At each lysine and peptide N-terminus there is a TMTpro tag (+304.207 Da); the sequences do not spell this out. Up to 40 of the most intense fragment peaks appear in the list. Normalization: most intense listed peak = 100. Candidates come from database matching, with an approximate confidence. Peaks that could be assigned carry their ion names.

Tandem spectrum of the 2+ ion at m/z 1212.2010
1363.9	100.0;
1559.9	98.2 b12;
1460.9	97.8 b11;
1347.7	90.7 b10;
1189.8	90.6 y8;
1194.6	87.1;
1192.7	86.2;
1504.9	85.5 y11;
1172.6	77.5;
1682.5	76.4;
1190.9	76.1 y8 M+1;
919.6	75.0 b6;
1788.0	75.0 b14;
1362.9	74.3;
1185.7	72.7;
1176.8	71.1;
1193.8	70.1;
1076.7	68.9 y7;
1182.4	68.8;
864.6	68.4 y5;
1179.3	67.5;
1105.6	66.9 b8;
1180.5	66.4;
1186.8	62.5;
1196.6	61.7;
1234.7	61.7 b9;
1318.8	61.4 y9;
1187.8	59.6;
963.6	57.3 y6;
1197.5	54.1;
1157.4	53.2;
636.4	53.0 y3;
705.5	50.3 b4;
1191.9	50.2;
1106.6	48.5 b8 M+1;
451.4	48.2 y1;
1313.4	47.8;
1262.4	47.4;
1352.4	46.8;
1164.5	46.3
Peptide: LSTVVDADEIIVLDQGK, 99%
PTMs: only the fixed ones | Precursor error: +2.4 ppm | Matched intensity: 47% | Bond coverage: 9 of 16 | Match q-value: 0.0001 | Source protein: Iron-sulfur clusters transporter ABCB7, mitochondrial (ABCB7, O75027) | Residues: 667-683 | Species: Homo sapiens | Measured neutral mass: 2422.387 Da

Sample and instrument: This one is from Homo sapiens. Recorded for this sample: strain: HEK293T; material: cultured cells; extract: AHA-labelled newly synthesized proteins, streptavidin enrichment. Cleavage enzyme: trypsin. These are CID spectra acquired on Orbitrap Fusion Lumos. Expect fragment mass errors of up to 0.5 m/z.